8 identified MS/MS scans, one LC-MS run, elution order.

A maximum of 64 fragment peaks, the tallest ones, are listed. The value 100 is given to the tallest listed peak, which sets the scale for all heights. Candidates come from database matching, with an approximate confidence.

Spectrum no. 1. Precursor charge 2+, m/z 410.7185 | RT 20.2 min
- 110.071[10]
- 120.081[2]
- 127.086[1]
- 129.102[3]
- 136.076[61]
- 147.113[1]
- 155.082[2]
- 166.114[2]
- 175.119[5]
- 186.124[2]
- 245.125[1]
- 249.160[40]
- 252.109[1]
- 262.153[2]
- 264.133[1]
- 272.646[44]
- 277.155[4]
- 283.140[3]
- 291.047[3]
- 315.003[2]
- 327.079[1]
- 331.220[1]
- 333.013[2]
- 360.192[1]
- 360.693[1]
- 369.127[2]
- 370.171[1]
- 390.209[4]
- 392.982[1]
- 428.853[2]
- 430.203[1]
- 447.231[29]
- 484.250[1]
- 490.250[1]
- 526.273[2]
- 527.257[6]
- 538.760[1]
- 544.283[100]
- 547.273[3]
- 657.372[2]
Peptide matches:
* YLPGQSR (prob. 99%)
Theoretical neutral mass: 819.4239 Da
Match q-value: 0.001
Protein: Cell division cycle 5-like protein (CDC5L, Q99459)
Precursor neutral mass: 819.422 Da
Marked peaks:
- 110.071[10] (unassigned)
- 120.081[2] (unassigned)
- 127.086[1] (internal PG-28)
- 129.102[3] (unassigned)
- 136.076[61] (imm. Y)
- 147.113[1] (unassigned)
- 155.082[2] (internal PG)
- 166.114[2] (unassigned)
- 175.119[5] (y_1)
- 186.124[2] (unassigned)
- 245.125[1] (y_2-17)
- 249.160[40] (a_2)
- 252.109[1] (unassigned)
- 262.153[2] (y_2)
- 264.133[1] (y_5-17^2)
- 272.646[44] (y_5^2)
- 277.155[4] (b_2)
- 283.140[3] (internal PGQ)
- 291.047[3] (unassigned)
- 315.003[2] (unassigned)
- 327.079[1] (unassigned)
- 331.220[1] (unassigned)
- 333.013[2] (unassigned)
- 360.192[1] (unassigned)
- 360.693[1] (unassigned)
- 369.127[2] (unassigned)
- 370.171[1] (internal PGQS)
- 390.209[4] (y_3)
- 392.982[1] (unassigned)
- 428.853[2] (unassigned)
- 430.203[1] (y_4-17)
- 447.231[29] (y_4)
- 484.250[1] (unassigned)
- 490.250[1] (unassigned)
- 526.273[2] (y_5-18)
- 527.257[6] (y_5-17)
- 538.760[1] (unassigned)
- 544.283[100] (y_5)
- 547.273[3] (unassigned)
- 657.372[2] (y_6)

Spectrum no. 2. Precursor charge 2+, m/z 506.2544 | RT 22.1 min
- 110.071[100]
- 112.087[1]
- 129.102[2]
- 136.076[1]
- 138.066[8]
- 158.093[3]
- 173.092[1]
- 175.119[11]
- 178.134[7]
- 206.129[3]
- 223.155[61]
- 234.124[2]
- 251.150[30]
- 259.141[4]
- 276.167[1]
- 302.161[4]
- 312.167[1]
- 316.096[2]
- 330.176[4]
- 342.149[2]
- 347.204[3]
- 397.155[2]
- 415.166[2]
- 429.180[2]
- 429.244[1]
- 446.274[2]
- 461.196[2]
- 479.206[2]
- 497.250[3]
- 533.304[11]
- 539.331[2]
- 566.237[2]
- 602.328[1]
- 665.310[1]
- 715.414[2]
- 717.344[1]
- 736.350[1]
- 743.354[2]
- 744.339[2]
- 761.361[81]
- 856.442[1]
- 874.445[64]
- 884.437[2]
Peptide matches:
* HLC[+125.0477]SVATR (prob. 90%)
Protein: AP-2 complex subunit alpha-1 (AP2A1, O95782)
Precursor neutral mass: 1010.494 Da
Marked peaks:
- 110.071[100] (imm. H)
- 112.087[1] (imm. R-17)
- 129.102[2] (unassigned)
- 136.076[1] (unassigned)
- 138.066[8] (unassigned)
- 158.093[3] (y_1-17)
- 173.092[1] (internal AT)
- 175.119[11] (y_1)
- 178.134[7] (unassigned)
- 206.129[3] (unassigned)
- 223.155[61] (a_2)
- 234.124[2] (unassigned)
- 251.150[30] (b_2)
- 259.141[4] (y_2-17)
- 276.167[1] (y_2)
- 302.161[4] (unassigned)
- 312.167[1] (unassigned)
- 316.096[2] (internal C[+125.0477]S)
- 330.176[4] (y_3-17)
- 342.149[2] (internal LC[+125.0477])
- 347.204[3] (y_3)
- 397.155[2] (internal C[+125.0477]SV-18)
- 415.166[2] (internal C[+125.0477]SV)
- 429.180[2] (internal LC[+125.0477]S)
- 429.244[1] (y_4-17)
- 446.274[2] (y_4)
- 461.196[2] (b_3-18)
- 479.206[2] (b_3)
- 497.250[3] (prec-18^2)
- 533.304[11] (y_5)
- 539.331[2] (unassigned)
- 566.237[2] (b_4)
- 602.328[1] (unassigned)
- 665.310[1] (b_5)
- 715.414[2] (unassigned)
- 717.344[1] (unassigned)
- 736.350[1] (b_6)
- 743.354[2] (y_6-18)
- 744.339[2] (y_6-17)
- 761.361[81] (y_6)
- 856.442[1] (y_7-18)
- 874.445[64] (y_7)
- 884.437[2] (unassigned)

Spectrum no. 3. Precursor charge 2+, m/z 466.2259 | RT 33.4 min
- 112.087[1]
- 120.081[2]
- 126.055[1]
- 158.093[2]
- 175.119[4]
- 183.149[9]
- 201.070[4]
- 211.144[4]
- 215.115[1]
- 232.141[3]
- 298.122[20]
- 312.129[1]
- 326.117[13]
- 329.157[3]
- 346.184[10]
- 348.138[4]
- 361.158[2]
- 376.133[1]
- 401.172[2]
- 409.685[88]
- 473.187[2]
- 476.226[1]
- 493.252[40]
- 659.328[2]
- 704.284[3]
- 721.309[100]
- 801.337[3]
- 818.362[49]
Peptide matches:
* LPC[+125.0477]FNGR (prob. 90%)
Precursor neutral mass: 930.437 Da
Marked peaks:
- 112.087[1] (imm. R-17)
- 120.081[2] (imm. F)
- 126.055[1] (unassigned)
- 158.093[2] (y_1-17)
- 175.119[4] (y_1)
- 183.149[9] (a_2)
- 201.070[4] (unassigned)
- 211.144[4] (b_2)
- 215.115[1] (y_2-17)
- 232.141[3] (y_2)
- 298.122[20] (internal PC[+125.0477]-28)
- 312.129[1] (unassigned)
- 326.117[13] (internal PC[+125.0477])
- 329.157[3] (y_3-17)
- 346.184[10] (y_3)
- 348.138[4] (internal C[+125.0477]F-28)
- 361.158[2] (y_5^2)
- 376.133[1] (internal C[+125.0477]F)
- 401.172[2] (y_6-17^2)
- 409.685[88] (y_6^2)
- 473.187[2] (internal PC[+125.0477]F)
- 476.226[1] (y_4-17)
- 493.252[40] (y_4)
- 659.328[2] (unassigned)
- 704.284[3] (y_5-17)
- 721.309[100] (y_5)
- 801.337[3] (y_6-17)
- 818.362[49] (y_6)

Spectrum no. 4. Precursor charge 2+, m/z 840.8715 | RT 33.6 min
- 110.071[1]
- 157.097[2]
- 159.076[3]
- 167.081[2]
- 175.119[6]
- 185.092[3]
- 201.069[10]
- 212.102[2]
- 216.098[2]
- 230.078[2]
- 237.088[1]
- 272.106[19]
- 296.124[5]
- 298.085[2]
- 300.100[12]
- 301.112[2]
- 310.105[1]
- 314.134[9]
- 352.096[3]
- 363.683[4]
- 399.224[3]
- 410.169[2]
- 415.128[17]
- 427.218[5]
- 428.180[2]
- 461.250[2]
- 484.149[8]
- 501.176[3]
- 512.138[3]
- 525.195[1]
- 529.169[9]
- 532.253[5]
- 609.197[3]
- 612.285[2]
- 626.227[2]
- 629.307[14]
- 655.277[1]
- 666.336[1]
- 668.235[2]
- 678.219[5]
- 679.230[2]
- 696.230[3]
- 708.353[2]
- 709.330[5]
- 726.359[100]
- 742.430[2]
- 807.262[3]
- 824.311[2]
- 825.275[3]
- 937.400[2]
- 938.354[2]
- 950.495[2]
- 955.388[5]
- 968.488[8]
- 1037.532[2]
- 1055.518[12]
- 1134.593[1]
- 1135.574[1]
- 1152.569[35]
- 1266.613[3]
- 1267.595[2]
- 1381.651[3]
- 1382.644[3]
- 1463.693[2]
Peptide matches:
* C[+125.0477]ADNPSELPPPMER (prob. 90%)
Protein: Segment polarity protein dishevelled homolog DVL-3 (DVL3, Q92997)
Precursor neutral mass: 1679.728 Da
Marked peaks:
- 110.071[1] (unassigned)
- 157.097[2] (internal PS-28)
- 159.076[3] (unassigned)
- 167.081[2] (internal PS-18)
- 175.119[6] (y_1)
- 185.092[3] (internal PS)
- 201.069[10] (a_1)
- 212.102[2] (internal NP)
- 216.098[2] (unassigned)
- 230.078[2] (internal DN)
- 237.088[1] (unassigned)
- 272.106[19] (a_2)
- 296.124[5] (internal PSE-18)
- 298.085[2] (unassigned)
- 300.100[12] (b_2)
- 301.112[2] (internal ADN)
- 310.105[1] (unassigned)
- 314.134[9] (internal PSE)
- 352.096[3] (unassigned)
- 363.683[4] (unassigned)
- 399.224[3] (unassigned)
- 410.169[2] (unassigned)
- 415.128[17] (b_3)
- 427.218[5] (internal PSEL)
- 428.180[2] (internal NPSE)
- 461.250[2] (unassigned)
- 484.149[8] (unassigned)
- 501.176[3] (a_4)
- 512.138[3] (unassigned)
- 525.195[1] (unassigned)
- 529.169[9] (b_4)
- 532.253[5] (y_4)
- 609.197[3] (b_5-17)
- 612.285[2] (y_5-17)
- 626.227[2] (b_5)
- 629.307[14] (y_5)
- 655.277[1] (unassigned)
- 666.336[1] (unassigned)
- 668.235[2] (unassigned)
- 678.219[5] (unassigned)
- 679.230[2] (unassigned)
- 696.230[3] (b_6-17)
- 708.353[2] (y_6-18)
- 709.330[5] (y_6-17)
- 726.359[100] (y_6)
- 742.430[2] (unassigned)
- 807.262[3] (unassigned)
- 824.311[2] (unassigned)
- 825.275[3] (b_7-17)
- 937.400[2] (unassigned)
- 938.354[2] (b_8-17)
- 950.495[2] (unassigned)
- 955.388[5] (b_8)
- 968.488[8] (y_8)
- 1037.532[2] (unassigned)
- 1055.518[12] (y_9)
- 1134.593[1] (unassigned)
- 1135.574[1] (unassigned)
- 1152.569[35] (y_10)
- 1266.613[3] (y_11)
- 1267.595[2] (unassigned)
- 1381.651[3] (y_12)
- 1382.644[3] (y_12+i)
- 1463.693[2] (unassigned)

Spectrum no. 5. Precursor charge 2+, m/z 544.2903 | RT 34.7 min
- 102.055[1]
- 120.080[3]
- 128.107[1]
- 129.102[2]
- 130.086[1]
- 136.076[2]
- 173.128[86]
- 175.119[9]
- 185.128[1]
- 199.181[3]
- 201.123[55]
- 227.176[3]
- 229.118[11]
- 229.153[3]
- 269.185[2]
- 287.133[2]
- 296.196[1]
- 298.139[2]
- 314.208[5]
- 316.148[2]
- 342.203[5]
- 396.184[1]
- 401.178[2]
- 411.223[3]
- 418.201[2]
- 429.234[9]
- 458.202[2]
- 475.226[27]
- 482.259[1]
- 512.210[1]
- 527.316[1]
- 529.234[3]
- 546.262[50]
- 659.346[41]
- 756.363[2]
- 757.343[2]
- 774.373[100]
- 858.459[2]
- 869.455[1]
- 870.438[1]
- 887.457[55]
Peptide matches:
* SLIDLAGNER (prob. 99%)
Theoretical neutral mass: 1086.5669 Da
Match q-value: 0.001
Protein: Kinesin-like protein KIF2A (KIF2A, O00139)
Precursor neutral mass: 1086.566 Da
Marked peaks:
- 102.055[1] (imm. E)
- 120.080[3] (unassigned)
- 128.107[1] (unassigned)
- 129.102[2] (unassigned)
- 130.086[1] (unassigned)
- 136.076[2] (unassigned)
- 173.128[86] (a_2)
- 175.119[9] (y_1)
- 185.128[1] (internal LA)
- 199.181[3] (internal LI-28)
- 201.123[55] (b_2)
- 227.176[3] (internal LI)
- 229.118[11] (internal ID)
- 229.153[3] (unassigned)
- 269.185[2] (unassigned)
- 287.133[2] (y_2-17)
- 296.196[1] (b_3-18)
- 298.139[2] (unassigned)
- 314.208[5] (b_3)
- 316.148[2] (unassigned)
- 342.203[5] (internal LID)
- 396.184[1] (unassigned)
- 401.178[2] (y_3-17)
- 411.223[3] (b_4-18)
- 418.201[2] (y_3)
- 429.234[9] (b_4)
- 458.202[2] (y_4-17)
- 475.226[27] (y_4)
- 482.259[1] (unassigned)
- 512.210[1] (unassigned)
- 527.316[1] (unassigned)
- 529.234[3] (y_5-17)
- 546.262[50] (y_5)
- 659.346[41] (y_6)
- 756.363[2] (y_7-18)
- 757.343[2] (y_7-17)
- 774.373[100] (y_7)
- 858.459[2] (unassigned)
- 869.455[1] (unassigned)
- 870.438[1] (y_8-17)
- 887.457[55] (y_8)

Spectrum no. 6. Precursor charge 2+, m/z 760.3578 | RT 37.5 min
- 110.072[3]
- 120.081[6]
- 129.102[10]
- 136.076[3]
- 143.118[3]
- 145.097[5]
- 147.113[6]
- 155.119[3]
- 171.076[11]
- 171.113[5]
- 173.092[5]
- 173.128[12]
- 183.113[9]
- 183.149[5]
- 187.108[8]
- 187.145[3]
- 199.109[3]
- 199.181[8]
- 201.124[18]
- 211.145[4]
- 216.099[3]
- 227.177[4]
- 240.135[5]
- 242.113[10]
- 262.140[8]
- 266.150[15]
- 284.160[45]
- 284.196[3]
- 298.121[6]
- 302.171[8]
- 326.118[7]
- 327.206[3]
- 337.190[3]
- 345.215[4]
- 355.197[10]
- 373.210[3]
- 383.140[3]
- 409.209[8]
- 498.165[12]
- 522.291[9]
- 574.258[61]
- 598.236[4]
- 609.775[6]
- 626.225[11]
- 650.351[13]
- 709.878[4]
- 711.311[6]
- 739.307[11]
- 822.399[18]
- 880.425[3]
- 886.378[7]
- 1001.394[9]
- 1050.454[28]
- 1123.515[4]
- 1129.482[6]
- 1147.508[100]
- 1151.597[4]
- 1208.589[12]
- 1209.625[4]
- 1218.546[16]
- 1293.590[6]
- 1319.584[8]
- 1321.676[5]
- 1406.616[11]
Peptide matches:
* ISTAPC[+125.0477]GDGALFDK (prob. 90%)
Protein: Double-stranded RNA-specific adenosine deaminase (ADAR, P55265)
Precursor neutral mass: 1518.701 Da
Marked peaks:
- 110.072[3] (unassigned)
- 120.081[6] (imm. F)
- 129.102[10] (y_1-18)
- 136.076[3] (unassigned)
- 143.118[3] (unassigned)
- 145.097[5] (internal TA-28)
- 147.113[6] (y_1)
- 155.119[3] (unassigned)
- 171.076[11] (unassigned)
- 171.113[5] (unassigned)
- 173.092[5] (internal TA)
- 173.128[12] (a_2)
- 183.113[9] (b_2-18)
- 183.149[5] (unassigned)
- 187.108[8] (unassigned)
- 187.145[3] (unassigned)
- 199.109[3] (unassigned)
- 199.181[8] (unassigned)
- 201.124[18] (b_2)
- 211.145[4] (unassigned)
- 216.099[3] (unassigned)
- 227.177[4] (unassigned)
- 240.135[5] (unassigned)
- 242.113[10] (unassigned)
- 262.140[8] (y_2)
- 266.150[15] (unassigned)
- 284.160[45] (b_3-18)
- 284.196[3] (unassigned)
- 298.121[6] (internal PC[+125.0477]-28)
- 302.171[8] (b_3)
- 326.118[7] (internal PC[+125.0477])
- 327.206[3] (unassigned)
- 337.190[3] (unassigned)
- 345.215[4] (a_4)
- 355.197[10] (b_4-18)
- 373.210[3] (b_4)
- 383.140[3] (internal PC[+125.0477]G)
- 409.209[8] (y_3)
- 498.165[12] (internal PC[+125.0477]GD)
- 522.291[9] (y_4)
- 574.258[61] (y_10^2)
- 598.236[4] (unassigned)
- 609.775[6] (y_11^2)
- 626.225[11] (internal PC[+125.0477]GDGA)
- 650.351[13] (y_6)
- 709.878[4] (unassigned)
- 711.311[6] (unassigned)
- 739.307[11] (unassigned)
- 822.399[18] (y_8)
- 880.425[3] (unassigned)
- 886.378[7] (unassigned)
- 1001.394[9] (unassigned)
- 1050.454[28] (y_9)
- 1123.515[4] (unassigned)
- 1129.482[6] (unassigned)
- 1147.508[100] (y_10)
- 1151.597[4] (unassigned)
- 1208.589[12] (unassigned)
- 1209.625[4] (unassigned)
- 1218.546[16] (y_11)
- 1293.590[6] (unassigned)
- 1319.584[8] (y_12)
- 1321.676[5] (unassigned)
- 1406.616[11] (y_13)

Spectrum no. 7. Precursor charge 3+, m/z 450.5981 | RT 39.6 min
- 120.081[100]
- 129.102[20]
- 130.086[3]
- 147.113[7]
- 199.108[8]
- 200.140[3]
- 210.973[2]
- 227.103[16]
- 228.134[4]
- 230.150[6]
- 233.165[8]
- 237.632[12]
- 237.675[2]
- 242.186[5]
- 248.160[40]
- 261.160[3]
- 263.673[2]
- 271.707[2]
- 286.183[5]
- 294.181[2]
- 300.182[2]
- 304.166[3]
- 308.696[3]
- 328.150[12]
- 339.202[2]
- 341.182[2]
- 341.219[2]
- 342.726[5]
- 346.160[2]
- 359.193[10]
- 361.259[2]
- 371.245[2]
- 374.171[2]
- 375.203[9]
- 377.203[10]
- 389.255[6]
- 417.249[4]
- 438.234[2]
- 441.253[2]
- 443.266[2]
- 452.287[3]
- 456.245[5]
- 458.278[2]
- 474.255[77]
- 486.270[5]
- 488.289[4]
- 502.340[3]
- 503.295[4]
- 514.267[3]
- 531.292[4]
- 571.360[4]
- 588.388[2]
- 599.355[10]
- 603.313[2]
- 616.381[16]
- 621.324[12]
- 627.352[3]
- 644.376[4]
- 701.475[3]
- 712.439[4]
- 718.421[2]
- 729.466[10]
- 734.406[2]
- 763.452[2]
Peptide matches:
* IKFINLFPETK (prob. 99%)
Theoretical neutral mass: 1348.7755 Da
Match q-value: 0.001
Protein: AP-2 complex subunit alpha-1 (AP2A1, O95782)
Precursor neutral mass: 1348.772 Da
Marked peaks:
- 120.081[100] (imm. F)
- 129.102[20] (y_1-18)
- 130.086[3] (y_1-17)
- 147.113[7] (y_1)
- 199.108[8] (internal PE-28)
- 200.140[3] (internal IN-28)
- 210.973[2] (unassigned)
- 227.103[16] (internal PE)
- 228.134[4] (internal IN)
- 230.150[6] (y_2-18)
- 233.165[8] (internal FI-28)
- 237.632[12] (y_4^2)
- 237.675[2] (unassigned)
- 242.186[5] (b_2)
- 248.160[40] (y_2)
- 261.160[3] (internal FI)
- 263.673[2] (unassigned)
- 271.707[2] (unassigned)
- 286.183[5] (unassigned)
- 294.181[2] (unassigned)
- 300.182[2] (b_5-17^2)
- 304.166[3] (unassigned)
- 308.696[3] (b_5^2)
- 328.150[12] (internal PET)
- 339.202[2] (unassigned)
- 341.182[2] (unassigned)
- 341.219[2] (internal INL)
- 342.726[5] (unassigned)
- 346.160[2] (unassigned)
- 359.193[10] (y_3-18)
- 361.259[2] (a_3)
- 371.245[2] (b_3-18)
- 374.171[2] (internal FPE)
- 375.203[9] (internal FIN)
- 377.203[10] (y_3)
- 389.255[6] (b_3)
- 417.249[4] (unassigned)
- 438.234[2] (unassigned)
- 441.253[2] (unassigned)
- 443.266[2] (unassigned)
- 452.287[3] (unassigned)
- 456.245[5] (y_4-18)
- 458.278[2] (unassigned)
- 474.255[77] (y_4)
- 486.270[5] (unassigned)
- 488.289[4] (internal FINL)
- 502.340[3] (b_4)
- 503.295[4] (internal KFIN)
- 514.267[3] (unassigned)
- 531.292[4] (unassigned)
- 571.360[4] (unassigned)
- 588.388[2] (a_5)
- 599.355[10] (b_5-17)
- 603.313[2] (y_5-18)
- 616.381[16] (b_5)
- 621.324[12] (y_5)
- 627.352[3] (unassigned)
- 644.376[4] (unassigned)
- 701.475[3] (a_6)
- 712.439[4] (b_6-17)
- 718.421[2] (unassigned)
- 729.466[10] (b_6)
- 734.406[2] (y_6)
- 763.452[2] (unassigned)

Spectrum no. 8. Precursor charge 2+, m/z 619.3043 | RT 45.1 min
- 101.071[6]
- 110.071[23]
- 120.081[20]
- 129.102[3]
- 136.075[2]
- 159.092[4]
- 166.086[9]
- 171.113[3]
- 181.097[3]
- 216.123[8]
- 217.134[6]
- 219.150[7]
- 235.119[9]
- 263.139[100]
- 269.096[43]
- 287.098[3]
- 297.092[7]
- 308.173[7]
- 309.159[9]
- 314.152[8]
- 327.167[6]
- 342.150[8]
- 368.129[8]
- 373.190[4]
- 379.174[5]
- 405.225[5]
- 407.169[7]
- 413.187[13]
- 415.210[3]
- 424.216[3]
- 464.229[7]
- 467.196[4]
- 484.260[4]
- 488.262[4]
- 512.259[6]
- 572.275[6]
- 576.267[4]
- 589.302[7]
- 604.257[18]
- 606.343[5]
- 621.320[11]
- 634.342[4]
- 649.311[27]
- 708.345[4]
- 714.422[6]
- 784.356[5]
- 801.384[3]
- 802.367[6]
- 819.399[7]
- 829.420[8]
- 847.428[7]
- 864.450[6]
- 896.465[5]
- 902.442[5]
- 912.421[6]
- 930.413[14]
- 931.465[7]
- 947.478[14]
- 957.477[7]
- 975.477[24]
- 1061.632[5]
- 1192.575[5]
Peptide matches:
* C[+125.0477]IAVHPTQPF (prob. 90%)
Protein: Coatomer subunit beta' (COPB2, P35606)
Precursor neutral mass: 1236.594 Da
Marked peaks:
- 101.071[6] (imm. Q)
- 110.071[23] (imm. H)
- 120.081[20] (imm. F)
- 129.102[3] (unassigned)
- 136.075[2] (unassigned)
- 159.092[4] (unassigned)
- 166.086[9] (y_1)
- 171.113[3] (internal AV)
- 181.097[3] (unassigned)
- 216.123[8] (unassigned)
- 217.134[6] (unassigned)
- 219.150[7] (unassigned)
- 235.119[9] (internal HP)
- 263.139[100] (y_2)
- 269.096[43] (unassigned)
- 287.098[3] (unassigned)
- 297.092[7] (unassigned)
- 308.173[7] (internal AVH)
- 309.159[9] (internal PTQ-18)
- 314.152[8] (a_2)
- 327.167[6] (internal PTQ)
- 342.150[8] (b_2)
- 368.129[8] (unassigned)
- 373.190[4] (y_3-18)
- 379.174[5] (unassigned)
- 405.225[5] (internal AVHP)
- 407.169[7] (unassigned)
- 413.187[13] (b_3)
- 415.210[3] (b_7-18^2)
- 424.216[3] (b_7^2)
- 464.229[7] (internal HPTQ)
- 467.196[4] (unassigned)
- 484.260[4] (a_4)
- 488.262[4] (unassigned)
- 512.259[6] (b_4)
- 572.275[6] (y_5-17)
- 576.267[4] (unassigned)
- 589.302[7] (y_5)
- 604.257[18] (unassigned)
- 606.343[5] (unassigned)
- 621.320[11] (a_5)
- 634.342[4] (unassigned)
- 649.311[27] (b_5)
- 708.345[4] (y_6-18)
- 714.422[6] (unassigned)
- 784.356[5] (unassigned)
- 801.384[3] (unassigned)
- 802.367[6] (unassigned)
- 819.399[7] (unassigned)
- 829.420[8] (b_7-18)
- 847.428[7] (b_7)
- 864.450[6] (unassigned)
- 896.465[5] (y_8)
- 902.442[5] (unassigned)
- 912.421[6] (unassigned)
- 930.413[14] (unassigned)
- 931.465[7] (unassigned)
- 947.478[14] (a_8)
- 957.477[7] (b_8-18)
- 975.477[24] (b_8)
- 1061.632[5] (unassigned)
- 1192.575[5] (unassigned)

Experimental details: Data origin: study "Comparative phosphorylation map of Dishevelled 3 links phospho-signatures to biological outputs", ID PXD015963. Sample origin: Homo sapiens. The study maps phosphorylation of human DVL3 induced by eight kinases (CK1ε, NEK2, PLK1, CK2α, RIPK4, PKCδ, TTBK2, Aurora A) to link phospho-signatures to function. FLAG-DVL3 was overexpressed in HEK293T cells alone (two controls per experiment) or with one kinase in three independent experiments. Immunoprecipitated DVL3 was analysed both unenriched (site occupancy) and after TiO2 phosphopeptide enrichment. Sample conditions: strain: HEK293T; material: cells, anti-FLAG immunoprecipitate (DVL3 gel band); genotype: FLAG-DVL3 overexpression; treatment: TTBK2 co-expression; extract: unenriched digest. Peptides were produced with trypsin as the protease. Fragmentation by HCD; spectra measured on LTQ Orbitrap Elite.